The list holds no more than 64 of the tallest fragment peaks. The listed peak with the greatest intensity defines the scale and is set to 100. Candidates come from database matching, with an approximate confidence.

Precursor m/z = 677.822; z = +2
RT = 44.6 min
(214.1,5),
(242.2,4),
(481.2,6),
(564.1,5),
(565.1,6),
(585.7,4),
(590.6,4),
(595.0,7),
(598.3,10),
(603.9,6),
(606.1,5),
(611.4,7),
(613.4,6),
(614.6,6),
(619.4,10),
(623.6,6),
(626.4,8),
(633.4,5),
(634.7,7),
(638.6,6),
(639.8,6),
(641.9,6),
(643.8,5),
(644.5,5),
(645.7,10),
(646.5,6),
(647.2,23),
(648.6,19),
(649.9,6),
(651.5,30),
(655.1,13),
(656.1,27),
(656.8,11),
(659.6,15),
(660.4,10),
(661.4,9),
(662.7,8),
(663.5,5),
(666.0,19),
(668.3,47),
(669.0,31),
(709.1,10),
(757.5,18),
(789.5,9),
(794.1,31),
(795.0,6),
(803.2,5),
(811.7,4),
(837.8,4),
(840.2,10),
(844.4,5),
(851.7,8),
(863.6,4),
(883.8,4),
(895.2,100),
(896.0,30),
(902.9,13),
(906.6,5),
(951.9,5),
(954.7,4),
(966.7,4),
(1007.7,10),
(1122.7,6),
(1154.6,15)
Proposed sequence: TVAEKEVSYDDV
Chance of being right: 0.90
Mods: none; Elemental formula: C58H91N13O24; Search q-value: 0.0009; Protein's organism: Staphylococcus aureus
Ion assignments:
ion	m/z
y5	598.3
b11++	619.4
parent-H2O++	668.3
b7	757.5
b8	844.4
b9	1007.7
b10	1122.7
y10	1154.6

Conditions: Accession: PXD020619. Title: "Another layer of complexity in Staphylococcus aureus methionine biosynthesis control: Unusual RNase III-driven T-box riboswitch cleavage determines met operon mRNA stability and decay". The sample derives from Staphylococcus aureus subsp. aureus str. Newman. Sample details: strain: Newman; material: cells; medium: chemically defined medium without methionine; treatment: methionine addition after methionine deprivation; dose: 10 mM methionine; time: 60 min after methionine addition; method: Orbitrap Elite, label-free. Digestion: trypsin. Which fragmentation method? CID. MS2 resolution: low (0.5 m/z tolerance).